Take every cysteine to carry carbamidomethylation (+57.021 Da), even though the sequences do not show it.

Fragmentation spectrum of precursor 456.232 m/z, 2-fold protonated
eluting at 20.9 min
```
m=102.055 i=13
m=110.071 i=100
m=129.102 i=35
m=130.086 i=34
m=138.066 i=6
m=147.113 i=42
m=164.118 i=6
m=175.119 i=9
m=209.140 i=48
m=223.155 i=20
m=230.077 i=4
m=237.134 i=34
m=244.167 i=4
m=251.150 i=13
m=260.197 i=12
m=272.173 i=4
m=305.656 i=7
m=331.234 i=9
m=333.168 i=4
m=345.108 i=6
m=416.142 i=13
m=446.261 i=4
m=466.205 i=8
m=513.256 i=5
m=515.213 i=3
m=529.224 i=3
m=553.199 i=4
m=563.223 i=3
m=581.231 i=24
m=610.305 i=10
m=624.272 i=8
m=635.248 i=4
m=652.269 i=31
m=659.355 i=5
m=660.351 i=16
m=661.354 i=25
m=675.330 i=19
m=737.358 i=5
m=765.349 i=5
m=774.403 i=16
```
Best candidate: HVNN(deam)DALK (confidence 0.90); alternatively HVN(deam)NDALK (confidence 0.05)
Modified residues: deamidation on N4 | Formula: C38H62N12O14 | Monoisotopic mass: 910.4508 Da | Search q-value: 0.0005 | Observed mass: 910.449 Da | Order not fixed by the main ion series: N3-N4
What each peak is for the first candidate:
110.071 imm. H
129.102 y1-H2O
130.086 y1-NH3
147.113 y1
209.140 a2
230.077 int(NN(deam))
237.134 b2
260.197 y2
331.234 y3
333.168 b3-H2O
416.142 int(NN(deam)DA)
446.261 y4
466.205 b4
563.223 b5-H2O
581.231 b5
624.272 a6
635.248 b6-NH3
652.269 b6
675.330 y6
737.358 a7
765.349 b7
774.403 y7

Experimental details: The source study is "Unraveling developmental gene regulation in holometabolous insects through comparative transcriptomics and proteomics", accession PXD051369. Material from Bombyx mori was analysed. Experimental condition: material: whole animal; time: egg, freshly laid (white); stage: egg. The digestion used trypsin. Fragmentation: HCD; instrument: Orbitrap Exploris 480.